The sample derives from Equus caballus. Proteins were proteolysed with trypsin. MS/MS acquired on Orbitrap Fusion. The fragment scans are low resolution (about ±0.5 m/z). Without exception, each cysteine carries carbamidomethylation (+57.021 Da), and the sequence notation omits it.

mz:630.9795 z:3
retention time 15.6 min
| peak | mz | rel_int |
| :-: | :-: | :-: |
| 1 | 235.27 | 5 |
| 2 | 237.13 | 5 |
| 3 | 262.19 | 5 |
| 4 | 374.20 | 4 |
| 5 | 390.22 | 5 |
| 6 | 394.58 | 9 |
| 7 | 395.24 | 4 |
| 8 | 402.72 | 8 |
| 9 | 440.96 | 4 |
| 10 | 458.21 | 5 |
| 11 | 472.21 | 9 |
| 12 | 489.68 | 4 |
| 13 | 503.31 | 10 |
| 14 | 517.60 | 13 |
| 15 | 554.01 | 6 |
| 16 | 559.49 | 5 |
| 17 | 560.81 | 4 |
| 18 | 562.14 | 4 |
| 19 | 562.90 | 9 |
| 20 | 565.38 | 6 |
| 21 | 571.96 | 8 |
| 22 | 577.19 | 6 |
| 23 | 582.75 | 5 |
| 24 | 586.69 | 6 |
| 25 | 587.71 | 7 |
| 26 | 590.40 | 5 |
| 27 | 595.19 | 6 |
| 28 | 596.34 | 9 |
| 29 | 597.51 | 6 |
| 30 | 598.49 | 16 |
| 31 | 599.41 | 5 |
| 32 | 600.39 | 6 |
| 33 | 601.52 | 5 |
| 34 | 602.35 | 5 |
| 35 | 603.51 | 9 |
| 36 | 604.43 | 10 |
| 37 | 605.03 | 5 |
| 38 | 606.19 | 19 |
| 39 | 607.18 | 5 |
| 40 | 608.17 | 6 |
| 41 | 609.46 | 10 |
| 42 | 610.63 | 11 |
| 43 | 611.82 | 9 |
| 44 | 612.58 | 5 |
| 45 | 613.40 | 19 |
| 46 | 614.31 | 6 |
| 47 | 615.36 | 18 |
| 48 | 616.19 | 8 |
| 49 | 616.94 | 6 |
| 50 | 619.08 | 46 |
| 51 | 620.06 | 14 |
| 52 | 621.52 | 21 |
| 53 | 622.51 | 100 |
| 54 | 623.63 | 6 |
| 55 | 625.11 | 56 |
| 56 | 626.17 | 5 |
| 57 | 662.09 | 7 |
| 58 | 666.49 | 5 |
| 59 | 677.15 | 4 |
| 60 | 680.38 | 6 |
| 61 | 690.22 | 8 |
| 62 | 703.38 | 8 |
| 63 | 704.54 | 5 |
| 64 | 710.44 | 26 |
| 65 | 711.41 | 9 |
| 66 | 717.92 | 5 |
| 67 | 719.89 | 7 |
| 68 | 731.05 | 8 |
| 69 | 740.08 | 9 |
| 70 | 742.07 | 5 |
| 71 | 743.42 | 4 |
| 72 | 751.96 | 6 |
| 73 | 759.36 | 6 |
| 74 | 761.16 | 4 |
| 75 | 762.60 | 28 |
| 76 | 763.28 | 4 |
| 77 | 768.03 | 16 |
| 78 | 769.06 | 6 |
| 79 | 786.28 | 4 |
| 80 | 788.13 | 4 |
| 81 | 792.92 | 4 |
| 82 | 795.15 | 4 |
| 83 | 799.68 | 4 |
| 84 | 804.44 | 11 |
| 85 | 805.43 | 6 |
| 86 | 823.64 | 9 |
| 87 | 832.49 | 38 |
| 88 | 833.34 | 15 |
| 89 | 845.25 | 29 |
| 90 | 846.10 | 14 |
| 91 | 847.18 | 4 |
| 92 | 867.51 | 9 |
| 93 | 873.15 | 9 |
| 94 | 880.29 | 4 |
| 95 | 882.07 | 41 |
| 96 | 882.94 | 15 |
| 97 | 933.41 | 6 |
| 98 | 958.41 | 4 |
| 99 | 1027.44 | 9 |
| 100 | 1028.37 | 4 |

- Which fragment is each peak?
  625.11 (parent-H2O+++), 882.07 (y16++), 832.49 (y15++), 845.25 (b8), 710.44 (y13++), 621.52 (b12-H2O++), 615.36 (y5-NH3), 768.03 (y14++), 846.10 (b8 M+1), 804.44 (y7), 503.31 (y4), 472.21 (b4), 703.38 (y6), 616.19 (y5-NH3 M+1), 933.41 (y8), 805.43 (y7 M+1), 374.20 (y3), 958.41 (b9)

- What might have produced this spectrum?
  - KVEDGVGCLETAEEAKR [99%]

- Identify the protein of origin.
  Myosin-9 (MYH9, F6X485), residues 1393 to 1409.